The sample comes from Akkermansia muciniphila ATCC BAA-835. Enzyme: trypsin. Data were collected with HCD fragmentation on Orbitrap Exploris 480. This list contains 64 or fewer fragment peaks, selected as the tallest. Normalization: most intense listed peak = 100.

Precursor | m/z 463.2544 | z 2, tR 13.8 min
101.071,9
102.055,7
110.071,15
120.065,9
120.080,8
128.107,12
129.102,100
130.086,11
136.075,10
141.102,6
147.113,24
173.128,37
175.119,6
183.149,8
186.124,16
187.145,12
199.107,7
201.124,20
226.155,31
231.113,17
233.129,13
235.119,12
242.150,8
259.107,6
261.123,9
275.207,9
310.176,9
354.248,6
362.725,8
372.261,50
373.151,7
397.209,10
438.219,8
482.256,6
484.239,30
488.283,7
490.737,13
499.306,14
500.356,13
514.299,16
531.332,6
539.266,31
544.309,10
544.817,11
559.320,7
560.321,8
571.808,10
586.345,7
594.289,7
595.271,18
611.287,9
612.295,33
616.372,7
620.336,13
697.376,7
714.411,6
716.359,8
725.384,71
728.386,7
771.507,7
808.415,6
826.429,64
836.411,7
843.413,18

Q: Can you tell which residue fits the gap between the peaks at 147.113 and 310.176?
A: The difference is 163.063, which corresponds to tyrosine (Y), residue mass 163.063.

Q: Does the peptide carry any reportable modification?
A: No.

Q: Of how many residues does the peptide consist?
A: Residues: 8.

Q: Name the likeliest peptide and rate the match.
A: VTLQSSYK
Chance of being right: 0.99

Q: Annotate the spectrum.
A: 101.071 [immonium Q], 129.102 [y_1-H2O+], 130.086 [y_1-NH3+], 136.075 [immonium Y], 147.113 [y_1+], 173.128 [a_2+], 201.124 [b_2+], 310.176 [y_2+], 397.209 [y_3+], 484.239 [y_4+], 594.289 [y_5-H2O+], 595.271 [y_5-NH3+], 612.295 [y_5+], 725.384 [y_6+], 808.415 [y_7-H2O+], 826.429 [y_7+]

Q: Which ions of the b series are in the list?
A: b2.

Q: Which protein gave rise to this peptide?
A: DNA polymerase III subunit alpha (Amuc_0374, B2UNA1), residues 491 to 498.

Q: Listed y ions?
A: y1, y2, y3, y4, y5, y6 and y7.